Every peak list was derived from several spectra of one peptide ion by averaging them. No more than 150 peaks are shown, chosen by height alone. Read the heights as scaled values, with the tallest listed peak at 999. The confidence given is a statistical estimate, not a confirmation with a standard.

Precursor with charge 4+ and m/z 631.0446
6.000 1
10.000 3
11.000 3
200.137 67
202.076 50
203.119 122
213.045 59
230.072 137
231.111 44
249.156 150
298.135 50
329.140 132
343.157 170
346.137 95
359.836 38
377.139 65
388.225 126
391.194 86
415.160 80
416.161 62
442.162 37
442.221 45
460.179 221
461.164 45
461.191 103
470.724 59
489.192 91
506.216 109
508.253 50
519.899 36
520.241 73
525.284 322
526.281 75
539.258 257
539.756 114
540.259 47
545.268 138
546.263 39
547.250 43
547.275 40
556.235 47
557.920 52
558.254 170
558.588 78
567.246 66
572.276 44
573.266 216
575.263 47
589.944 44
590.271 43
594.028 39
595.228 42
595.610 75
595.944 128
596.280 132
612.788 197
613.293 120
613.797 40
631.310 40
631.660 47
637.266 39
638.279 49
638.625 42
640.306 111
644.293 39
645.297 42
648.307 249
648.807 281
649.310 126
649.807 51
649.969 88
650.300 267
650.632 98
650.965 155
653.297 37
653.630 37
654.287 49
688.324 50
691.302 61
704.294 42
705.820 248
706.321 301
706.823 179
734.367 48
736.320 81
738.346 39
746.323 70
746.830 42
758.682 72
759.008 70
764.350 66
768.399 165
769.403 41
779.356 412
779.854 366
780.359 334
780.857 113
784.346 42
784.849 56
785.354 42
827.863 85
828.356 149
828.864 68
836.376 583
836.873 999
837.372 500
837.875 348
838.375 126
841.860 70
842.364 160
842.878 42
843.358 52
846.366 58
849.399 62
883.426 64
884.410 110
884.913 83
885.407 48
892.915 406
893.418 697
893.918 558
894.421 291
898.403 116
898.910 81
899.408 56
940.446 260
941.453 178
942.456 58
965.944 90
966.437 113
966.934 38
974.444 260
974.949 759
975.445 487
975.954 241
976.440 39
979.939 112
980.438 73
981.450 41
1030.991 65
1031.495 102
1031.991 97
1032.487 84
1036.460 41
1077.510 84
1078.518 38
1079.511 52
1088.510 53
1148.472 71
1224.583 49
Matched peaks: 202.076 int N[+0.9840]N-CO; 203.119 a2; 230.072 int N[+0.9840]N; 231.111 b2; 329.140 int VN[+0.9840]N; 343.157 int N[+0.9840]NI; 346.137 b3; 359.836 y10^3+; 388.225 y4; 391.194 int NIY; 442.162 b4-H2O; 442.221 y8^2+; 460.179 b4; 470.724 y9^2+; 506.216 int N[+0.9840]NIY; 508.253 y5-NH3; 519.899 y14^3+; 525.284 y5; 526.281 y5 isotope; 539.258 y10^2+; 539.756 y10^2+ isotope; 540.259 y10^2+ 2nd isotope; 545.268 a5; 546.263 a5 isotope; 556.235 b5-NH3; 558.254 y15^3+; 558.588 y15^3+ isotope; 573.266 b5; 595.944 y16^3+; 596.280 y16^3+ isotope; 612.788 y11^2+; 613.293 y11^2+ isotope; 613.797 y11^2+ 2nd isotope; 640.306 y6; 648.307 y12^2+; 648.807 y12^2+ isotope; 649.310 y12^2+ 2nd isotope; 649.807 y12^2+ 3rd isotope; 650.300 y17^3+; 650.632 y17^3+ isotope; 650.965 y17^3+ 2nd isotope; 705.820 y13^2+; 706.321 y13^2+ isotope; 706.823 y13^2+ 2nd isotope; 736.320 b6; 764.350 y20^3+; 768.399 y7; 769.403 y7 isotope; 779.356 y14^2+; 779.854 y14^2+ isotope; 780.359 y14^2+ 2nd isotope; 780.857 y14^2+ 3rd isotope; 827.863 y15-H2O^2+; 828.356 y15-NH3^2+; 828.864 y15-NH3^2+ isotope; 836.873 y15^2+; 837.372 y15^2+ isotope; 837.875 y15^2+ 2nd isotope; 838.375 y15^2+ 3rd isotope; 849.399 b7; 883.426 y8; 884.410 y16-H2O^2+; 884.913 y16-H2O^2+ isotope; 885.407 y16-H2O^2+ 2nd isotope; 893.418 y16^2+; 893.918 y16^2+ isotope; 894.421 y16^2+ 2nd isotope; 940.446 y9; 941.453 y9 isotope; 942.456 y9 2nd isotope; 965.944 y17-H2O^2+; 966.437 y17-H2O^2+ isotope; 966.934 y17-H2O^2+ 2nd isotope; 974.949 y17^2+; 975.445 y17^2+ isotope; 975.954 y17^2+ 2nd isotope; 976.440 y17^2+ 3rd isotope; 1031.495 y18^2+; 1031.991 y18^2+ isotope; 1032.487 y18^2+ 2nd isotope; 1077.510 y10; 1078.518 y10 isotope; 1079.511 y19-H2O^2+; 1088.510 y19^2+; 1224.583 y11
Candidate: MVN[+0.9840]NIYLN[+0.9840]FDAFHGDKDHGGVR - 90%; else MVNN[+0.9840]IYLN[+0.9840]FDAFHGDKDHGGVR - 10%
The site of the modification is ambiguous.
Modifications: deamidation on N3 and deamidation on N8 | Calculated mass: 2520.1492 Da | Share of listed intensity explained: 75%

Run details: The biological material was derived from Zea mays. Ion dissociation was performed by CID.